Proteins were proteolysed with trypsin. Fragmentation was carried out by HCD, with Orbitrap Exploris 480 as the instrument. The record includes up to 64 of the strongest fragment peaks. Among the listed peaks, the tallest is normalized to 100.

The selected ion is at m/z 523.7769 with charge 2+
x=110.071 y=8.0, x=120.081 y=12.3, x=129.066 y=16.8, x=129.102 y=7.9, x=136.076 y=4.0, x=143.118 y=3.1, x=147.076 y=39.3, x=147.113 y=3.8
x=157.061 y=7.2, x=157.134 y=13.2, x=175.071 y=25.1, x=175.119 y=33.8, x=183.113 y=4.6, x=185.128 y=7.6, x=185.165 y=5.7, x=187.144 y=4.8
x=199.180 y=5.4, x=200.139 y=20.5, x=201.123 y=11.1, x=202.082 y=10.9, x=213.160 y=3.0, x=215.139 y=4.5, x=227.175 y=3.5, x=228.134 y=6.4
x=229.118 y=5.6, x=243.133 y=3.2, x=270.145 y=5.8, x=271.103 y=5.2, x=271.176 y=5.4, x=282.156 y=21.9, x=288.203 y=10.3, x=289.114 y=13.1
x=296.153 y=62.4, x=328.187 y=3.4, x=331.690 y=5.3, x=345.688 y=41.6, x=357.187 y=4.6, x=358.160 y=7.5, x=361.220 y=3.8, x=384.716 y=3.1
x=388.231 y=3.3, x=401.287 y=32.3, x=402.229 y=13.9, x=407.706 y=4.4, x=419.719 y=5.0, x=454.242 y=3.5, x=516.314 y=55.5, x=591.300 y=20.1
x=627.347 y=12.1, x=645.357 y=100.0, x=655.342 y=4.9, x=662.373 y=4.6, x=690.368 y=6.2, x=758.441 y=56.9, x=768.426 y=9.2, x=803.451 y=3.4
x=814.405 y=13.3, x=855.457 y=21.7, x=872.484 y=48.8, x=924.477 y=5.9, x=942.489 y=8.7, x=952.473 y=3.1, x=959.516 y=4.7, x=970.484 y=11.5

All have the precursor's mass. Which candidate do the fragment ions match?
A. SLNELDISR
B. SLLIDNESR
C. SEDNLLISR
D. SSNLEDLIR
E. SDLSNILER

Choice D (SSNLEDLIR). b and y ions that find a matching peak: 3 for A, 3 for B, 2 for C, 10 for D and 2 for E.

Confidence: 0.99
Matched peaks: 147.076 = a2, 157.061 = b2-H2O, 175.071 = b2, 175.119 = y1, 199.180 = internal LI-CO, 200.139 = internal NL-CO, 201.123 = internal DL-CO, 202.082 = internal SN, 215.139 = internal LE-CO, 227.175 = internal LI, 228.134 = internal NL, 229.118 = internal DL, 243.133 = internal LE, 271.103 = b3-H2O, 271.176 = y2-NH3, 288.203 = y2, 289.114 = b3, 358.160 = internal LED, 401.287 = y3, 516.314 = y4, 627.347 = y5-H2O, 645.357 = y5, 758.441 = y6, 855.457 = y7-NH3, 872.484 = y7, 942.489 = y8-NH3, 959.516 = y8